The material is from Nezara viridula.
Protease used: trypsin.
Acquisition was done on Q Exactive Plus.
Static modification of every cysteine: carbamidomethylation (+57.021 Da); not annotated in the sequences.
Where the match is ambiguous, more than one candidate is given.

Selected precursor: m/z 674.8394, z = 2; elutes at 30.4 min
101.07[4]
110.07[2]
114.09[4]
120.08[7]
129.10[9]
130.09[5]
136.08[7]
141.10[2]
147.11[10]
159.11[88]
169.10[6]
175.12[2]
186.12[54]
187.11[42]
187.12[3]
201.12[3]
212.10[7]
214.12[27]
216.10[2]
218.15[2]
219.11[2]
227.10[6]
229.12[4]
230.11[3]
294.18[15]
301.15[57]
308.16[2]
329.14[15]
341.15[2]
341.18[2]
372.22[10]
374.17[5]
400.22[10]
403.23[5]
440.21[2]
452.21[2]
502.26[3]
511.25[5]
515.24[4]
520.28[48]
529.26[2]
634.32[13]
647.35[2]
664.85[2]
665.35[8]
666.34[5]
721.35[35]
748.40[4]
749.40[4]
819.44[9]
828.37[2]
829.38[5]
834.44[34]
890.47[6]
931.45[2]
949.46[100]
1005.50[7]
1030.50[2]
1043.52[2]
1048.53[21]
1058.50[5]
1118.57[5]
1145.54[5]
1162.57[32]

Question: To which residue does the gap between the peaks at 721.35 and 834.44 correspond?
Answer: The gap comes to 113.09. The residue that fits is leucine or isoleucine (L/I), residue mass 113.08.

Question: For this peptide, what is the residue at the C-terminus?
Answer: K (lysine).

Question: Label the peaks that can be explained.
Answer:
m/z 949.46: y8
m/z 159.11: a2
m/z 301.15: b3
m/z 186.12: int. VN-CO
m/z 520.28: y4
m/z 187.11: b2
m/z 721.35: y6
m/z 834.44: y7
m/z 1162.57: y10
m/z 214.12: int. VN
m/z 1048.53: y9
m/z 329.14: int. NVD
m/z 294.18: y2
m/z 634.32: y5
m/z 400.22: b4
m/z 147.11: y1
m/z 372.22: a4
m/z 129.10: y1-H2O
m/z 212.10: int. NP
m/z 120.08: F immonium
m/z 169.10: b2-H2O
m/z 227.10: int. PE
m/z 1145.54: y10-NH3
m/z 130.09: y1-NH3
m/z 374.17: int. PEF
m/z 515.24: b5
m/z 229.12: int. DL
m/z 187.12: int. VN-CO M+1
m/z 201.12: int. LS
m/z 341.15: int. NPE
m/z 931.45: y8-H2O

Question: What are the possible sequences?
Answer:
  SVNVDLSNPEFK: 99%
Probable co-eluting peptide: QTLNAATMLGQAK (2+), giving y2 218.15, b2 230.11, y4 403.23, y6 647.35, y7 748.40, y8 819.44